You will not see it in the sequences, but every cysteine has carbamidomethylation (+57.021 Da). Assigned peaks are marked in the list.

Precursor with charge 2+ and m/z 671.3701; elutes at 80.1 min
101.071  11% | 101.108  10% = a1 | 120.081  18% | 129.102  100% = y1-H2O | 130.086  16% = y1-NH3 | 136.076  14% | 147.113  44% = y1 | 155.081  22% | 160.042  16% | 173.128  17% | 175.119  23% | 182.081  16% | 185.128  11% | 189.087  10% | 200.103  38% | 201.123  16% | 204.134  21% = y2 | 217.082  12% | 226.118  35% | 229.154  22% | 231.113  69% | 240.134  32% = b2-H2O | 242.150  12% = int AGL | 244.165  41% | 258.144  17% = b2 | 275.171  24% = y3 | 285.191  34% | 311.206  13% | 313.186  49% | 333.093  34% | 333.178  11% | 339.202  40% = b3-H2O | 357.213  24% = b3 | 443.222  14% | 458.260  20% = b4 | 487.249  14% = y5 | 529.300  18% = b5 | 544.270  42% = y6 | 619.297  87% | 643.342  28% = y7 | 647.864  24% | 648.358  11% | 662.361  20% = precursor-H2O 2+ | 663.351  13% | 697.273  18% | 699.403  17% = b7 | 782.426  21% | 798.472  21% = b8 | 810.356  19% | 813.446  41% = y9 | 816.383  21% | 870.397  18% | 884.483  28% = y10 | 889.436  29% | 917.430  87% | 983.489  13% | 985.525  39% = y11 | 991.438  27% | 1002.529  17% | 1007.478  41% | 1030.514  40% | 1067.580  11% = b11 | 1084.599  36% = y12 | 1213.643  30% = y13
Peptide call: KEVTAGLVGPDAGK
Reliability: 99%
PTMs: none
Chemical formula: C58H100N16O20
Precursor mass error: -3.2 ppm
Matched intensity: 41%
Backbone bonds with an ion: 11 of 13
Precursor neutral mass: 1340.726 Da
Order not fixed by the main ion series: G6-L7, P10-D11

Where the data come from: The study examines how naturally resistant marine Synechococcus cyanobacteria resist infection by specialist and generalist cyanophages, and whether resistance acts outside the cell (blocking entry) or inside it (arrest during infection). Proteomics was run on cyanobacterial cultures infected with cyanophages, plus an uninfected culture. Conditions of this sample: organism: Synechococcus; treatment: cyanophage infection. Enzyme used for proteolysis: trypsin. The peptide ions were fragmented by HCD; the mass spectrometer was Q Exactive.